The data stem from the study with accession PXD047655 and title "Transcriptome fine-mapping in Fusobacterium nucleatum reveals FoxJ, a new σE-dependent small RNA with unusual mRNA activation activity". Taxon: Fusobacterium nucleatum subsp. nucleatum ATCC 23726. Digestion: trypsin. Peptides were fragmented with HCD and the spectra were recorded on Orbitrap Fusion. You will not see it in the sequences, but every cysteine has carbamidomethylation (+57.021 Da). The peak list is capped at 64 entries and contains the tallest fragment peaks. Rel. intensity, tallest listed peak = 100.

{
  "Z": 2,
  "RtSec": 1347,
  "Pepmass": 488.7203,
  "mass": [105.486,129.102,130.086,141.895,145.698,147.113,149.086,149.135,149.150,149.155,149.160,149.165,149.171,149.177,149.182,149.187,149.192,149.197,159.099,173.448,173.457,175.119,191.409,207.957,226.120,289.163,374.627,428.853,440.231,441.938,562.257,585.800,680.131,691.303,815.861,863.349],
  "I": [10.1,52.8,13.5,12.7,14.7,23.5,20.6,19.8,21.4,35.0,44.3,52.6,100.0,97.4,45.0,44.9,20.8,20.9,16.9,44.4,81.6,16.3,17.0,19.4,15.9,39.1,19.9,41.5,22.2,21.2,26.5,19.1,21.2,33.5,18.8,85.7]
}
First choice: IGDEGTDNR
Confidence: 99%
Other possibilities: none
Chemical formula: C37H61N13O18
Precursor mass error: +0.3 ppm
Intensity explained: 17%
Taxon: Fusobacterium nucleatum
Order not shown by the fragments: G2-D3, G5-D7
Marked peaks: y1 = 175.12 | y2 = 289.16 | y5 = 562.26 | y6 = 691.30 | y8 = 863.35